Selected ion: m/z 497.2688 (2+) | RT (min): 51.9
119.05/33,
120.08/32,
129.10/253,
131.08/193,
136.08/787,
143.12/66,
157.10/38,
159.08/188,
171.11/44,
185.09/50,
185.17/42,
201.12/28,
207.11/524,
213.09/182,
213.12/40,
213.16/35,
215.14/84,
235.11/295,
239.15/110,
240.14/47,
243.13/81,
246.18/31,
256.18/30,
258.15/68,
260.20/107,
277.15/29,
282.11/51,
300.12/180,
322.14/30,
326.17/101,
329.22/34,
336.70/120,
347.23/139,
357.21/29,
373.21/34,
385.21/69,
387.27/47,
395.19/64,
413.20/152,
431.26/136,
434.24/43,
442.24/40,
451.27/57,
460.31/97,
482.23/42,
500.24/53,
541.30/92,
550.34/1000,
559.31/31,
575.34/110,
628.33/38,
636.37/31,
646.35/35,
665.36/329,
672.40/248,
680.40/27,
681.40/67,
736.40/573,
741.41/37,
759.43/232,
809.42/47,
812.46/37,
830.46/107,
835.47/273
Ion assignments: y2 = 260.20 | y3 = 347.23 | y4 = 460.31 | y5 = 575.34 | y6 = 672.40 | y6^2+ = 336.70 | y7 = 759.43 | y8 = 830.46 | b2 = 235.11 | b3 = 322.14 | y3-H2O = 329.22 | y7-H2O = 741.41 | y8-H2O = 812.46 | a2 = 207.11 | internal SPD-H2O = 282.11 | internal SPD = 300.12 | internal PDL = 326.17 | internal SPDL = 413.20 | internal PDLSK = 541.30 | imm. Y = 136.08
Best hit: YASPDLSKL [near certain]
Calculated monoisotopic mass: 992.5179 Da; Matched intensity: 42%; Backbone bonds with an ion: 7 of 8; Neutral mass: 992.523 Da

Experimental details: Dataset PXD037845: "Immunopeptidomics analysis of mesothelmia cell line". Sample source (organism): Homo sapiens. Which protease was used? None; the peptides were measured undigested. The experiment used Orbitrap Fusion as its mass spectrometer.